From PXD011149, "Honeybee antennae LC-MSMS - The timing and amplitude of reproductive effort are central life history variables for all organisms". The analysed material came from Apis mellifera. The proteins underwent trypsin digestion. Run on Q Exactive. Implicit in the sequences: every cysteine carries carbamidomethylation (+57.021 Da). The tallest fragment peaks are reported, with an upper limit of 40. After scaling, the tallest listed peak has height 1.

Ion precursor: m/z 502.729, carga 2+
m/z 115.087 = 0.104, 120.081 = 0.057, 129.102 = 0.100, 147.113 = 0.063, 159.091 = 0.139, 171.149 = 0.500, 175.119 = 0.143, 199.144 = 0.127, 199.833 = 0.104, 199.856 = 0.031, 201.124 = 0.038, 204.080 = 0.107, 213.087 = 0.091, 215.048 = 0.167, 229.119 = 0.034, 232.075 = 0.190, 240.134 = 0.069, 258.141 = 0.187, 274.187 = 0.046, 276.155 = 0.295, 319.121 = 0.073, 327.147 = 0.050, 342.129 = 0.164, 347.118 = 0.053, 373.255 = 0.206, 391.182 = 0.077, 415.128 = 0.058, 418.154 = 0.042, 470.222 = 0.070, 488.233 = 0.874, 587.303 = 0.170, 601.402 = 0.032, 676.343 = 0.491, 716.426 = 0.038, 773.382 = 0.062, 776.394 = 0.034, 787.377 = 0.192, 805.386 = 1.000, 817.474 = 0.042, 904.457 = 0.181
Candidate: ACWVPDEK (confidence 0.99)
PTMs: only the fixed ones
Elemental formula: C44H65N11O14S
Intensity explained: 39%
Bond coverage: 6 of 7
Protein match: Myosin heavy chain, muscle isoform X13 (LOC409843, A0A7M7IMM0)
Protein positions: 38-45
Measured neutral mass: 1003.443 Da
Residues whose order the peaks leave open: A1-C2
Ion assignments:
147.11: y(1)
276.16: y(2)
391.18: y(3)
488.23: y(4)
587.30: y(5)
773.38: y(6)
232.08: b(2)
418.15: b(3)
129.10: y(1)-H2O
258.14: y(2)-H2O
470.22: y(4)-H2O
204.08: a(2)
342.13: internal PDE
159.09: imm W